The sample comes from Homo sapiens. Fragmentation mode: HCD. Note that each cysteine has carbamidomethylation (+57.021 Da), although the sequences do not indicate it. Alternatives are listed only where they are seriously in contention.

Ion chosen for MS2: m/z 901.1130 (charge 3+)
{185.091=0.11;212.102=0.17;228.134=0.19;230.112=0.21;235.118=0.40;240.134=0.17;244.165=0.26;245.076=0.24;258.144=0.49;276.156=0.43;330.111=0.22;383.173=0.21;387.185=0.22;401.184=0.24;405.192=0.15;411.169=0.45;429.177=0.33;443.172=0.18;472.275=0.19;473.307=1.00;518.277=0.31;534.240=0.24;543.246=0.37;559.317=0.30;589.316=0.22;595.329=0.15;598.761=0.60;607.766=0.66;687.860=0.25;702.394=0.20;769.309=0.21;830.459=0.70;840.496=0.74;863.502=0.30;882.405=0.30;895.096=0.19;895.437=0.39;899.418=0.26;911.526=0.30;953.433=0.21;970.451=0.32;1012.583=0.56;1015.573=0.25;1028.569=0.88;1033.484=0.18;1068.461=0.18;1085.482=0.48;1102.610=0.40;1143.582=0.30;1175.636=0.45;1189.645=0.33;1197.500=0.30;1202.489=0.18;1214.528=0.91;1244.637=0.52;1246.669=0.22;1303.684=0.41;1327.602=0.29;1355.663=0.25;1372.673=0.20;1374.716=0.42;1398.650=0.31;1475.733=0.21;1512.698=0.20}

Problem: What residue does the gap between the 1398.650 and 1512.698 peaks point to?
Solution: For a gap of 114.048, the match is asparagine (N), with residue mass 114.043.

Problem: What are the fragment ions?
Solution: [(276.156, "y2"), (405.192, "y3"), (518.277, "y4"), (589.316, "y5"), (702.394, "y6"), (830.459, "y8"), (1015.573, "y10"), (1102.610, "y11"), (1189.645, "y12"), (595.329, "y12++"), (1303.684, "y13"), (1374.716, "y14"), (687.860, "y14++"), (899.418, "b7"), (970.451, "b8"), (1085.482, "b9"), (543.246, "b9++"), (1214.528, "b10"), (607.766, "b10++"), (1327.602, "b11"), (1398.650, "b12"), (1512.698, "b13"), (258.144, "y2-H2O"), (387.185, "y3-H2O"), (769.309, "b6-NH3"), (882.405, "b7-NH3"), (953.433, "b8-NH3"), (1068.461, "b9-NH3"), (534.240, "b9-H2O++"), (1197.500, "b10-NH3"), (598.761, "b10-H2O++"), (895.096, "precursor-H2O+++"), (895.437, "precursor-NH3+++"), (245.076, "int DE")]

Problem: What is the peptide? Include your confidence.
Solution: {"QQERDELADEIANSSGKGALALEEK": 0.99}

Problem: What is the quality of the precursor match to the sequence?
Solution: Theory gives m/z 901.1140; the error is then -1.1 ppm.

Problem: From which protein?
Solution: Myosin-9 (MYH9, P35579), residues 1700 to 1724.

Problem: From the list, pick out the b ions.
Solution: b7, b8, b9, b10, b11, b12 and b13.

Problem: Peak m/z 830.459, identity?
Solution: The peak at m/z 830.459 belongs to y8, i.e. the last 8 residues (GALALEEK), charge 1+.